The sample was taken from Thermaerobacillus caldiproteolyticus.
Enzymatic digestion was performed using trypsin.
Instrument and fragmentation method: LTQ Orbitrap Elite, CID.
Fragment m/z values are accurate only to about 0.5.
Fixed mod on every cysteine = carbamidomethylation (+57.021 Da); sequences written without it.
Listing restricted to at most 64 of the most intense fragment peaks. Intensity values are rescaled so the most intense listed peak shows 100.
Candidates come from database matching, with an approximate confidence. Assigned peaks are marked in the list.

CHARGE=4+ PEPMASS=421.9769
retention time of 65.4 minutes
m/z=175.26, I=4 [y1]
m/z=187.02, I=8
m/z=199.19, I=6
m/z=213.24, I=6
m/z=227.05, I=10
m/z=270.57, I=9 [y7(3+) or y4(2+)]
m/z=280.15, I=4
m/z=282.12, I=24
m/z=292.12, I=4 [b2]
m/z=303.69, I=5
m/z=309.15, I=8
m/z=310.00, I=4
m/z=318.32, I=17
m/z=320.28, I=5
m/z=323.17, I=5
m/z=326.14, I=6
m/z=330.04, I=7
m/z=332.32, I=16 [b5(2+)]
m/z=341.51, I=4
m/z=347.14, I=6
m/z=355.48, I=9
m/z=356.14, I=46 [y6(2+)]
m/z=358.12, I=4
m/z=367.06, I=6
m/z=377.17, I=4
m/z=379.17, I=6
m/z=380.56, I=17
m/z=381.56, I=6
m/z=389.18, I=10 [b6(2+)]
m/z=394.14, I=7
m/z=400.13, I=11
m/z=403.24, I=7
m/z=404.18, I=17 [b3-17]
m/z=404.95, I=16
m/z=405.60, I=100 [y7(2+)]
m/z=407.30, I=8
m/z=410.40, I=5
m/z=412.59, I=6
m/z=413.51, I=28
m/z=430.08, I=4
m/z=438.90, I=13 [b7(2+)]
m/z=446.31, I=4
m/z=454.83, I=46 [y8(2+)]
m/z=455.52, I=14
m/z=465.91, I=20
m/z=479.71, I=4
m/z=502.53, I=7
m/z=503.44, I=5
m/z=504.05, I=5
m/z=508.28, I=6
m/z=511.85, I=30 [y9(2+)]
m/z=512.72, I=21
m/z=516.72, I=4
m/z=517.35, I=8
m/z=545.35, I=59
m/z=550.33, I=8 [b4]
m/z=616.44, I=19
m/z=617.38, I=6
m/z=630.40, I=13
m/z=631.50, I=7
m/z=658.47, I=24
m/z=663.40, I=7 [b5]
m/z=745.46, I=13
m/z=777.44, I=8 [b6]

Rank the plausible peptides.
YKEELNVVAVHMPR
How sure: firm

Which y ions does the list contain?
y1, y6, y7, y8 and y9.